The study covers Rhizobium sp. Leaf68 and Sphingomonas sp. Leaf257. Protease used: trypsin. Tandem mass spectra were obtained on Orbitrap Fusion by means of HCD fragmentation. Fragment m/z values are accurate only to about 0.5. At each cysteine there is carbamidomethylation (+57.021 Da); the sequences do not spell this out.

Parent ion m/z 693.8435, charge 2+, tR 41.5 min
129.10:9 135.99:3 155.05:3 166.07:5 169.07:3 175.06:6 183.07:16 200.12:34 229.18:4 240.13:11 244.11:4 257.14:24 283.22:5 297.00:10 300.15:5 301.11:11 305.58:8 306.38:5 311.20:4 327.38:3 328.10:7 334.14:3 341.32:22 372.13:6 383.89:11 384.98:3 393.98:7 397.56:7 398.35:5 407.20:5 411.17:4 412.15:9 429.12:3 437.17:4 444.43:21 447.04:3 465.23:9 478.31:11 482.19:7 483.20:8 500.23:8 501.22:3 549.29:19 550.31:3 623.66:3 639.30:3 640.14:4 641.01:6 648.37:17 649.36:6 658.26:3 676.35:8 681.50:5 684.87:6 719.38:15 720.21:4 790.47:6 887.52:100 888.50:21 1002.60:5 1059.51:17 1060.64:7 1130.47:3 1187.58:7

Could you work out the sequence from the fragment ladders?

The neutral mass of the precursor (m/z 693.8435, 2+) is 1385.672 Da.

Stepping through the y ions from the C-terminus, beginning from water plus a proton (19.018):
y1 175.06: +156.04 = R
y3 407.20: +232.14 = a gap, perhaps M + T
y4 478.31: +71.11 = A
y5 549.29: +70.98 = A
y6 648.37: +99.08 = V
y7 719.38: +71.01 = A
y8 790.47: +71.09 = A
y9 887.52: +97.05 = P
y10 1002.60: +115.08 = D
y11 1059.51: +56.91 = G
y 1187.58: +128.07 = a gap, perhaps K/Q, or A + G
From the last y ion to the whole peptide (MH+): 199.10 = a gap, perhaps A + K/Q

b series, N-terminal residue first, counted from a proton (1.007):
b2 200.12: +199.11 = a gap, perhaps A + K/Q
b3 257.14: +57.02 = G
b4 328.10: +70.96 = A
b6 500.23: +172.13 = a gap, perhaps A + T, or D + G

These steps get as far as [gap 199.11]GAGDPAAVAA[gap 232.14]R, leaving the gaps open.

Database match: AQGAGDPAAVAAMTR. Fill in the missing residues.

- AQ: calculated 199.096, observed 199.11
- MT: calculated 232.088, observed 232.14
Total: 1385.672 Da calculated, 1385.672 Da from the precursor.

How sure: near certain
Fragment assignments: y9 = 887.52 | b2 = 200.12 | b3 = 257.14 | y9 13C = 888.50 | y9^2+ = 444.43 | y5 = 549.29 | y11 = 1059.51 | y6 = 648.37 | b2-17 = 183.07 | y7 = 719.38 | y4 = 478.31 | b3-17 = 240.13 | b6 = 500.23 | b6-17 = 483.20 | b6-18 = 482.19 | y11 13C = 1060.64 | b4 = 328.10 | y13 = 1187.58 | precursor-18^2+ = 684.87 | y1 = 175.06 | y8 = 790.47 | y6 13C = 649.36 | y3 = 407.20 | y10 = 1002.60 | a4 = 300.15 | b4-17 = 311.20 | a3 = 229.18 | y7 13C = 720.21 | y5 13C = 550.31 | b6 13C = 501.22